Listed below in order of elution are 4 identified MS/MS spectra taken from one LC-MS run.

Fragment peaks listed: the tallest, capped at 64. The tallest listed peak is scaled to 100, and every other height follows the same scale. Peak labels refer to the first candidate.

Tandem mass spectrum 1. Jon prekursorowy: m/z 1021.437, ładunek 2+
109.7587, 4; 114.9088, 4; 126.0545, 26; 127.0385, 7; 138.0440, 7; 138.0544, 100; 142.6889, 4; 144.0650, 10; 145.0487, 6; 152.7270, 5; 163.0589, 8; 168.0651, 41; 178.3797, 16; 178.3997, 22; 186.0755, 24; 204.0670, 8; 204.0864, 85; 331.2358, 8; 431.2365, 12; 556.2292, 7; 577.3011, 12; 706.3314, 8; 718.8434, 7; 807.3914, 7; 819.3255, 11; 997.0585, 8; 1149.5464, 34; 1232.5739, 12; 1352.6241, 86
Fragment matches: y3 at 331.2358, y5 at 577.3011, y6 at 706.3314, y7 at 807.3914, b7 at 819.3255, b5-NH3 at 556.2292, HexNAc fragment oxonium at 138.0544, HexNAc fragment oxonium at 144.0650, HexNAc-2H2O oxonium at 168.0651, HexNAc-H2O oxonium at 186.0755, HexNAc oxonium at 204.0864, Y0 at 1149.5464, Y1 at 1352.6241
Hits: {"VN[+892.3172]ETEMDIAK": "90%"}
Backbone bonds with an ion: 4 of 9; Protein: Protein CREG1 (CREG1, O75629); Location: 159-168; Protein's organism: Homo sapiens; Order not fixed by the main ion series: V1-E3, M6-D7, I8-K10

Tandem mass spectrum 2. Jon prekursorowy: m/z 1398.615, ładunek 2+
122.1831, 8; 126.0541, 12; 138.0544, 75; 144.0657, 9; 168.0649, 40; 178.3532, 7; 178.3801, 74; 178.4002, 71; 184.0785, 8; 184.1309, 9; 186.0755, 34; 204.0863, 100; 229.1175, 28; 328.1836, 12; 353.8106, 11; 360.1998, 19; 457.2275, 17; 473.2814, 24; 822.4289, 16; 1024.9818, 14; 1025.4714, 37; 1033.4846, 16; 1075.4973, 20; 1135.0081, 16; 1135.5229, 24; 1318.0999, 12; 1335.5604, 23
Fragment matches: y3 at 360.1998, y4 at 473.2814, b2 at 229.1175, b3 at 328.1836, b4 at 457.2275, HexNAc fragment oxonium at 138.0544, HexNAc fragment oxonium at 144.0657, HexNAc-2H2O oxonium at 168.0649, HexNAc-H2O oxonium at 186.0755, HexNAc oxonium at 204.0863, Y0++ at 1033.4846, Y1++ at 1135.0081
Hits: {"DIVEYYNDSNGSHVLQGR, carrying an N-glycan of composition HexNAc2Hex2 (+730.264 Da) at an undetermined site": "90%"}

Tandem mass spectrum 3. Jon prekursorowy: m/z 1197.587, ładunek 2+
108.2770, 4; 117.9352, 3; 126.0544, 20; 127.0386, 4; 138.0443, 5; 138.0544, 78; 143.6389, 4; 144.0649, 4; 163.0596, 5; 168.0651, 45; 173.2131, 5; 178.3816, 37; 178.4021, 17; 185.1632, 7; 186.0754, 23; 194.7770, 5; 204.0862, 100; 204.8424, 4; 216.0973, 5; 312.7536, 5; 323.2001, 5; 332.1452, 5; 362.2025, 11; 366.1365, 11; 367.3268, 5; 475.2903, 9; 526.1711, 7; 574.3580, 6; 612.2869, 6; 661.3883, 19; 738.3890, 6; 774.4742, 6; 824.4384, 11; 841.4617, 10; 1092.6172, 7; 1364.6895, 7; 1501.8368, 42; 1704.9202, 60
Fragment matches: y3 at 362.2025, y4 at 475.2903, y5 at 574.3580, y6 at 661.3883, y7 at 774.4742, b7 at 841.4617, b7-NH3 at 824.4384, a2 at 185.1632, HexNAc fragment oxonium at 138.0544, HexNAc fragment oxonium at 144.0649, HexNAc-2H2O oxonium at 168.0651, HexNAc-H2O oxonium at 186.0754, HexNAc oxonium at 204.0862, HexHexNAc oxonium at 366.1365, Y0 at 1501.8368, Y1 at 1704.9202, int SQ at 216.0973
Hits: {"VLQC[+57.0215]LN[+892.3172]ISVLSQK": "90%"}
Backbone bonds with an ion: 5 of 12; Protein: Kallikrein-5 (KLK5, Q9Y337); Location: 203-215; Protein's organism: Homo sapiens; Order not fixed by the main ion series: V1-N6, S11-K13

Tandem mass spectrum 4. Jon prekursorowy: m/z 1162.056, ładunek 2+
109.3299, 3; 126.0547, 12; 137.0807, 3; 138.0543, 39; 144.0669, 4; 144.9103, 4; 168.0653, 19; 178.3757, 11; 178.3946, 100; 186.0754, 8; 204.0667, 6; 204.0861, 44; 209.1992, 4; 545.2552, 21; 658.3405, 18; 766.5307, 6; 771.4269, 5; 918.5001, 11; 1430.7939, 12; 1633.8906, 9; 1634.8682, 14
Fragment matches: y5 at 545.2552, y6 at 658.3405, y7 at 771.4269, y8 at 918.5001, HexNAc fragment oxonium at 138.0543, HexNAc fragment oxonium at 144.0669, HexNAc-2H2O oxonium at 168.0653, HexNAc-H2O oxonium at 186.0754, HexNAc oxonium at 204.0861, Y0 at 1430.7939, Y1 at 1633.8906
Hits: {"N[+892.3172]ITAIFILPDEGK": "90%"}
Backbone bonds with an ion: 4 of 12; Protein: Serpin A12 (SERPINA12, Q8IW75); Location: 267-279; Protein's organism: Homo sapiens; Order not fixed by the main ion series: N1-I5, P9-K13

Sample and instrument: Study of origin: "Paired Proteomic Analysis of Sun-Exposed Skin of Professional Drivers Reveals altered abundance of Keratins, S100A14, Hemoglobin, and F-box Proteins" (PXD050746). The material is from Homo sapiens. Recorded for this sample: material: facial skin (microdermabrasion sample). Proteins were digested with trypsin. For these measurements the instrument was Orbitrap Fusion Lumos and fragmentation was done by HCD.